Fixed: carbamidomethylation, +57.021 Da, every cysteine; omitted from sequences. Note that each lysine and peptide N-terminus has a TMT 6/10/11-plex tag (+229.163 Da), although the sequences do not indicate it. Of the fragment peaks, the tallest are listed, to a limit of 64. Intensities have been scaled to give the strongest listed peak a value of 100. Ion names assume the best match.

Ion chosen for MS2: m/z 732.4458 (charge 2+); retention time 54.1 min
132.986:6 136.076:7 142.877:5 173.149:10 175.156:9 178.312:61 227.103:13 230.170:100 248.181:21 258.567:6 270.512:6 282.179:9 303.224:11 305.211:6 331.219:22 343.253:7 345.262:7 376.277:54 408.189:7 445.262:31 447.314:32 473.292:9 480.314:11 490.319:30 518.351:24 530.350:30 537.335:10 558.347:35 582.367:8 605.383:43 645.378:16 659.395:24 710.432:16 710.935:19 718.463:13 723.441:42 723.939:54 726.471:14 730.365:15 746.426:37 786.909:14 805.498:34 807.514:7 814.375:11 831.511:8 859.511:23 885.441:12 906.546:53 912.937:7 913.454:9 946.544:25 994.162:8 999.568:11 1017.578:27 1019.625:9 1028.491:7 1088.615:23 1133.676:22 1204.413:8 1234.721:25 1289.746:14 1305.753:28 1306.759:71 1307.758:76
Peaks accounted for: [(376.277, "y1 +K"), (447.314, "y2 +A"), (518.351, "y3 +A"), (605.383, "y4 +S"), (718.463, "y5 +L"), (805.498, "y6 +S"), (906.546, "y7 +T"), (1019.625, "y8 +L"), (1133.676, "y9 +N"), (331.219, "b1 +T"), (445.262, "b2 +N"), (558.347, "b3 +L"), (659.395, "b4 +T"), (746.426, "b5 +S"), (859.511, "b6 +L"), (946.544, "b7 +S"), (1017.578, "b8 +A"), (1088.615, "b9 +A"), (999.568, "b8-H2O"), (303.224, "a1"), (530.350, "a3"), (831.511, "a6"), (723.441, "prec-H2O++"), (723.939, "prec-NH3++"), (230.170, "whole tag")]
ID: TNLTSLSAAK
Est. probability: 0.99
Competing matches: nothing close
Formula: C58[13C]8H116N14[15N]2O20
Calculated mass: 1462.8761 Da
Error: +0.7 ppm
Backbone bonds with an ion: 9 of 9
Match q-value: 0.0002

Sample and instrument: Sample species: Arabidopsis thaliana. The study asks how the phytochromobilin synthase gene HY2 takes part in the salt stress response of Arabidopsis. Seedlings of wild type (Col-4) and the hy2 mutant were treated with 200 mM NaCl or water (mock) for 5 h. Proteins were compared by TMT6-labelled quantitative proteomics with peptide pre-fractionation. Recorded for this sample: strain: Col-4; material: seedlings; genotype: wild type; medium: half-strength Murashige and Skoog, 1% sucrose, agar; fraction: 5. The proteins underwent trypsin digestion. Run on Orbitrap Fusion Lumos, fragmented with HCD.